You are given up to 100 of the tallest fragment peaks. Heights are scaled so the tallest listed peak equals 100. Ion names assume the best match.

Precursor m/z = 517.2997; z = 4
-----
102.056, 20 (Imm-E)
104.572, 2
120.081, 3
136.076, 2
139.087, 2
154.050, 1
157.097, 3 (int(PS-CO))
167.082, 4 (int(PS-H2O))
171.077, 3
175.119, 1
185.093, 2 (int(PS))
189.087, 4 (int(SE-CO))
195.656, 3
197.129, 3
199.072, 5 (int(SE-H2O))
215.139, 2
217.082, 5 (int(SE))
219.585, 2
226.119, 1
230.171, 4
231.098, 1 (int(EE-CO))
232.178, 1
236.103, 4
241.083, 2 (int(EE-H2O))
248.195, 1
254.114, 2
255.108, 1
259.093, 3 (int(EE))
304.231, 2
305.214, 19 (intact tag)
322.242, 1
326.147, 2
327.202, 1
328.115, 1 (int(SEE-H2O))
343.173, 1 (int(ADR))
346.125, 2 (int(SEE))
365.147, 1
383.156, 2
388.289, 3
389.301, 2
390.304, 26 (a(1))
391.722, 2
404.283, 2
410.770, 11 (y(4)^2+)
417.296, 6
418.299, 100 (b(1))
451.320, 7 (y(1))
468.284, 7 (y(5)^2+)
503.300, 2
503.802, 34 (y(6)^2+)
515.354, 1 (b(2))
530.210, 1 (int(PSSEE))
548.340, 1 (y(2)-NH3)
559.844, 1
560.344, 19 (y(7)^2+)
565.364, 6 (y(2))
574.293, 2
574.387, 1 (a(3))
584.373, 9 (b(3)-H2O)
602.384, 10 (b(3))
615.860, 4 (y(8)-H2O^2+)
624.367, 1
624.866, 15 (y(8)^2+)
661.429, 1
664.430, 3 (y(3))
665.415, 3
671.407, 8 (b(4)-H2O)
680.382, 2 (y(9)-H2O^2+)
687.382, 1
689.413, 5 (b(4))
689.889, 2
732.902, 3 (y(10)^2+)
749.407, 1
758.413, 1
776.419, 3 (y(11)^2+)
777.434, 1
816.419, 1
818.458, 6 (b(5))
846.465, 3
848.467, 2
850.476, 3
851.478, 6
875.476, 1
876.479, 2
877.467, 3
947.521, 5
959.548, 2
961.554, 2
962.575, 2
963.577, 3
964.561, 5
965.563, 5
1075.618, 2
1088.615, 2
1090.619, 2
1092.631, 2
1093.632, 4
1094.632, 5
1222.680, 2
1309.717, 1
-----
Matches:
#1 [+304.2071]-IPSSEEIADRVNK[+304.2071]	high
PTMs: a TMTpro tag on the N-terminus and a TMTpro tag on K13
Monoisotopic mass: 2065.1665 Da
Mass error: +1.6 ppm
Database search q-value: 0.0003
Order not fixed by the main ion series: none

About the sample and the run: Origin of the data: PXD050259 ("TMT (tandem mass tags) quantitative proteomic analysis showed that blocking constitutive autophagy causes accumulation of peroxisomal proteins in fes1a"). The sample comes from Arabidopsis thaliana. The sample: material: seedlings; medium: MS solid medium. Digestion was done with trypsin. Instrument: Q Exactive HF (fragmentation by HCD).